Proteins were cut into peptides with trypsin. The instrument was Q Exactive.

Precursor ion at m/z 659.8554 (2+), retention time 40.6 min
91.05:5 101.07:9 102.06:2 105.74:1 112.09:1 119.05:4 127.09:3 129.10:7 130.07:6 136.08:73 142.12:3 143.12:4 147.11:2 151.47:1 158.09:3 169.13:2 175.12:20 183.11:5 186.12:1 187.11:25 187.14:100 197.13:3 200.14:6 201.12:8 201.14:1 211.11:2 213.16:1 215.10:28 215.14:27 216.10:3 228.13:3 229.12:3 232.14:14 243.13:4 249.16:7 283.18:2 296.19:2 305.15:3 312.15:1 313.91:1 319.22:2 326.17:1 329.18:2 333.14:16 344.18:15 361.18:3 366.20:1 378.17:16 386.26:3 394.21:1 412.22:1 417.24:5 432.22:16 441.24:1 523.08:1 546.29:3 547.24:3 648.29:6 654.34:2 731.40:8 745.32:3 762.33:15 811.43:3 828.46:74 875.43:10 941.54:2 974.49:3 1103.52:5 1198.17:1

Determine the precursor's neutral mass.
1317.696 Da, obtained as 2 × (m/z − 1.00728).

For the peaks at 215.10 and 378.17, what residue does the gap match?
Gap of 163.07 observed, consistent with residue mass 163.06 for tyrosine (Y).

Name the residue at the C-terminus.
Arginine (R)

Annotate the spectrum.
imm(E) 102.06
imm(R-NH3) 112.09
imm(Y) 136.08
y1-NH3 158.09
y1 175.12
int(GK) 186.12
a2 187.11
b2 215.10
b2 M+1 216.10
int(EL) 243.13
int(PGK) 283.18
y5-NH3^2 329.18
y6^2 366.20
b3 378.17
int(PGKE) 412.22
y3 417.24
y4 546.29
int(PGKELE) 654.34
y6 731.40
y7-NH3 811.43
y7 828.46
y8 941.54

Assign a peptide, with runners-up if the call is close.
DVYIPGKELER
How sure: 99%
Alternatives: -
Apparently also in the isolation window: TIEVLNTDAEGR (2+, m/z 659.34): b2 215.14, y2 232.14, b3 344.18, y3 361.18, y4 432.22, y6 648.29, y7 762.33, y8 875.43, y9 974.49